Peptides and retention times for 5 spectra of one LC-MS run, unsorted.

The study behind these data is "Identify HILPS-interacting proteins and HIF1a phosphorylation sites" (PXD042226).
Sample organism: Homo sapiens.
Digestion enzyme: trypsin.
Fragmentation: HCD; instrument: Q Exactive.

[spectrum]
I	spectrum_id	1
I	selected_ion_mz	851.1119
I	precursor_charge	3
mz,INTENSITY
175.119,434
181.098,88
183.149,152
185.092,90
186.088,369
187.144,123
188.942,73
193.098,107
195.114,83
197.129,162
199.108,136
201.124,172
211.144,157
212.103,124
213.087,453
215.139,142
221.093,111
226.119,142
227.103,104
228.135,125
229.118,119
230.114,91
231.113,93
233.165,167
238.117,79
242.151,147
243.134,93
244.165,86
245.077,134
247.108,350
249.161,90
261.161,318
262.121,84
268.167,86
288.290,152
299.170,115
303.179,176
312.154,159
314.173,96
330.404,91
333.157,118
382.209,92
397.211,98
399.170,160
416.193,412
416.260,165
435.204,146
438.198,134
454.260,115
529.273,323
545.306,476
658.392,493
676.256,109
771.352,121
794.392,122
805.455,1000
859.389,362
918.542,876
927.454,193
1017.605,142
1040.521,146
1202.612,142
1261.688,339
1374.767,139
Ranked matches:
#1 ANFTLPDVGDFLDEVLFIELQR: 99%
Peak identities:
175.119: y1
303.179: y2
416.260: y3
545.306: y4
658.392: y5
805.455: y6
918.542: y7
1017.605: y8
1261.688: y10
1374.767: y11
186.088: b2
333.157: b3
416.193: b4-H2O
529.273: b5-H2O
183.149: int(LP-CO)
185.092: int(PD-CO)
187.144: int(TL-CO)
197.129: int(TL-H2O)
201.124: int(LD-CO)
211.144: int(LP)
213.087: int(PD)
215.139: int(TL)
229.118: int(LD)
233.165: int(FL-CO)
242.151: int(LQ)
243.134: int(IE)
245.077: int(DE)
261.161: int(FL)
262.121: int(NF)
312.154: int(PDV)
Elution time: 72.0 minutes

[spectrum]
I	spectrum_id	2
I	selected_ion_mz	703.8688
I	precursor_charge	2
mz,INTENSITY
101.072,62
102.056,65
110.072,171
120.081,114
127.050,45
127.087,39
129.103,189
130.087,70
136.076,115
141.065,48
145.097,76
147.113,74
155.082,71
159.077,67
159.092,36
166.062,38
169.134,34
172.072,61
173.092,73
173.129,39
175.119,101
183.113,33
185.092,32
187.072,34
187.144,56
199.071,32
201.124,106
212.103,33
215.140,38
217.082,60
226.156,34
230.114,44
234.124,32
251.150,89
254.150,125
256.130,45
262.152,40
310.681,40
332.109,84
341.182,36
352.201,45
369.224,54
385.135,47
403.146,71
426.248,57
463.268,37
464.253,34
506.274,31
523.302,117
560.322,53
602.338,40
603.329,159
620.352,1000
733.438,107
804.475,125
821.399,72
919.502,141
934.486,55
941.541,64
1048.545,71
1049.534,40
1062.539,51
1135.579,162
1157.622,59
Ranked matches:
#1 GTISEDALPPGPPR: 99%
Peak identities:
175.119: y1
369.224: y3
426.248: y4
523.302: y5
620.352: y6
733.438: y7
804.475: y8
919.502: y9
1048.545: y10
159.077: b2
352.201: y3-NH3
506.274: y5-NH3
603.329: y6-NH3
141.065: b2-H2O
254.150: b3-H2O
341.182: b4-H2O
127.087: int(PG-CO)
155.082: int(PG)
173.129: int(IS-CO)
183.113: int(IS-H2O)
187.072: int(DA)
187.144: int(TI-CO)
199.071: int(SE-H2O)
201.124: int(IS)
215.140: int(TI)
217.082: int(SE)
332.109: int(SED)
403.146: int(SEDA)
102.056: imm. E
Elution time: 31.7 minutes

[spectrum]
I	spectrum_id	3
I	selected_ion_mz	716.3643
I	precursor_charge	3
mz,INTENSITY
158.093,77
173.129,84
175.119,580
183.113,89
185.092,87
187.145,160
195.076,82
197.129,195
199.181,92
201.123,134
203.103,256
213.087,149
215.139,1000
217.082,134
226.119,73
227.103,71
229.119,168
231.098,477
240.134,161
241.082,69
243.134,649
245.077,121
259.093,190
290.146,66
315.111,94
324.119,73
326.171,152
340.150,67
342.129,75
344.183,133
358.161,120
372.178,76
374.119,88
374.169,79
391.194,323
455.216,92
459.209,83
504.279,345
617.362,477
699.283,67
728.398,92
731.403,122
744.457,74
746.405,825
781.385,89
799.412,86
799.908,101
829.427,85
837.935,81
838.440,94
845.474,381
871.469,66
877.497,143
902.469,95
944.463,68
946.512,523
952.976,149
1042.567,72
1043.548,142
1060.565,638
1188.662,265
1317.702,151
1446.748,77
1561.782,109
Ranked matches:
#1 LETELDEEKNTVELLTDR: 99%
Peak identities:
175.119: y1
290.146: y2
391.194: y3
504.279: y4
617.362: y5
746.405: y6
845.474: y7
1060.565: y9
1188.662: y10
1317.702: y11
1446.748: y12
1561.782: y13
781.385: y13++
837.935: y14++
952.976: y16++
243.134: b2
344.183: b3
158.093: y1-NH3
374.169: y3-NH3
728.398: y6-H2O
1043.548: y9-NH3
829.427: y14-NH3++
944.463: y16-NH3++
326.171: b3-H2O
455.216: b4-H2O
215.139: a2
173.129: int(TV-CO)
183.113: int(TV-H2O)
201.123: int(TV)
203.103: int(ET-CO)
213.087: int(ET-H2O)
217.082: int(TD)
229.119: int(LD)
231.098: int(ET)
241.082: int(EE-H2O)
245.077: int(DE)
259.093: int(EE)
340.150: int(ELD-H2O)
358.161: int(ELD)
374.119: int(DEE)
459.209: int(TELD)
838.440: y14++ 13C
Elution time: 45.7 minutes

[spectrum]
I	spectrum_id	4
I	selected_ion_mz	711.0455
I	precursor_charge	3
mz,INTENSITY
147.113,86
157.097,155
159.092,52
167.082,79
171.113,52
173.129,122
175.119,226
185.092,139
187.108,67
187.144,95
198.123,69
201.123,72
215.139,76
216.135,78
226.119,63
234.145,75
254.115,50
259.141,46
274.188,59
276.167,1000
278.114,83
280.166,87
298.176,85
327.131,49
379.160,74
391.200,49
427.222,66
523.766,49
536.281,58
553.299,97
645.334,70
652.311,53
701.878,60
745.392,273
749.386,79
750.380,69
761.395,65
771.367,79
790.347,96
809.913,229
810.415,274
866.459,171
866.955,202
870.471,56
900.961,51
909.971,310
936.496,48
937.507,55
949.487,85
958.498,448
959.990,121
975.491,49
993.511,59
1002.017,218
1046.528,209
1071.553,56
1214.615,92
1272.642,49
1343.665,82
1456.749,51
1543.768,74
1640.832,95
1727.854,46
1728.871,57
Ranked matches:
#1 KSPSLESLSRPPSLGFGDTR: 99%
Peak identities:
175.119: y1
276.167: y2
652.311: y6
1046.528: y10
523.766: y10++
645.334: y12++
701.878: y13++
745.392: y14++
809.913: y15++
866.459: y16++
909.971: y17++
958.498: y18++
1002.017: y19++
216.135: b2
157.097: b3++
259.141: y2-NH3
1272.642: y12-NH3
900.961: y17-H2O++
198.123: b2-H2O
167.082: int(SP-H2O)
171.113: int(LG)
173.129: int(SL-CO)
185.092: int(SP)
201.123: int(SL)
280.166: int(PSL-H2O)
298.176: int(PSL)
427.222: int(PSLE)
810.415: y15++ 13C
866.955: y16++ 13C
Elution time: 37.2 minutes

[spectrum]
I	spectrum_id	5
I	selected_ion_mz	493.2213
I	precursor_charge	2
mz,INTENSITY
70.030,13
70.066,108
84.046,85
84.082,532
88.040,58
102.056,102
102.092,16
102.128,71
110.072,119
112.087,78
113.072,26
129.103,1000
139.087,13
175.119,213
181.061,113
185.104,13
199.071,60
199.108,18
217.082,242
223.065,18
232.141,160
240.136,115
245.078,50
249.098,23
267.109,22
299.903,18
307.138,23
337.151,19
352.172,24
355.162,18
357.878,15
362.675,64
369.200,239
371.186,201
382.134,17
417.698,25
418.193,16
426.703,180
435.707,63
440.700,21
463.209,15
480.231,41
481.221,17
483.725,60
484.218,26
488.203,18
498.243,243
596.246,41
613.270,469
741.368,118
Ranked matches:
#1 DEKDEHGR: 99%
Peak identities:
175.119: y1
232.141: y2
369.200: y3
498.243: y4
613.270: y5
307.138: y5++
741.368: y6
371.186: y6++
435.707: y7++
245.078: b2
488.203: b4
352.172: y3-NH3
480.231: y4-H2O
481.221: y4-NH3
596.246: y5-NH3
362.675: y6-NH3++
426.703: y7-H2O++
355.162: b3-H2O
88.040: a1
217.082: a2
484.218: precursor-H2O++
249.098: int(EH-H2O)
267.109: int(EH)
382.134: int(DEH)
84.046: imm. E-H2O
84.082: imm. K-NH3
102.056: imm. E
110.072: imm. H
112.087: imm. R-NH3
Elution time: 12.5 minutes